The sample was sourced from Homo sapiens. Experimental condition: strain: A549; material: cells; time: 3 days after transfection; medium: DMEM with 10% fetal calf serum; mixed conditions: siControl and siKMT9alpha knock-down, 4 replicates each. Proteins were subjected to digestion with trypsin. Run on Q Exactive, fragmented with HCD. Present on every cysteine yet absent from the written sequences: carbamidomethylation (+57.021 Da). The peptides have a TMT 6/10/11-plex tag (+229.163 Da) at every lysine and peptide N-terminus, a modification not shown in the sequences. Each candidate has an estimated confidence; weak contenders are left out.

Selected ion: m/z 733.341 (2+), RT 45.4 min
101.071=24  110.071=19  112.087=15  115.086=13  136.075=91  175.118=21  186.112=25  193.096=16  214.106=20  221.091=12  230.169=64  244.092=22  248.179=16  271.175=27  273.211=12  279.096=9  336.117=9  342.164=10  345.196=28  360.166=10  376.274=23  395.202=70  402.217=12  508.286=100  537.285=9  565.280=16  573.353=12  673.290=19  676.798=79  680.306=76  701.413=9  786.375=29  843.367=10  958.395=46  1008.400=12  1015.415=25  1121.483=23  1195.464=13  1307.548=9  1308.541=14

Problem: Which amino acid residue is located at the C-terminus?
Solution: Leucine or isoleucine, symbol L/I.

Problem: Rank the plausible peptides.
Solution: DGYDYDGYRL
Probability: 0.99

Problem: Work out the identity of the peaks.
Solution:
- y4, 508.286
- y6, 786.375
- y9, 1121.483
- b1, 345.196
- b2, 402.217
- b3, 565.280
- b4, 680.306
- b5, 843.367
- b6, 958.395
- b7, 1015.415
- y2-NH3, 271.175
- a3, 537.285
- int GY-CO, 193.096
- int GY, 221.091
- int YD, 279.096
- int GYD, 336.117
- imm R-NH3, 112.087
- imm Y, 136.075
- cleaved tag, 230.169

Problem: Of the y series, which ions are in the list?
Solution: y4, y6 and y9.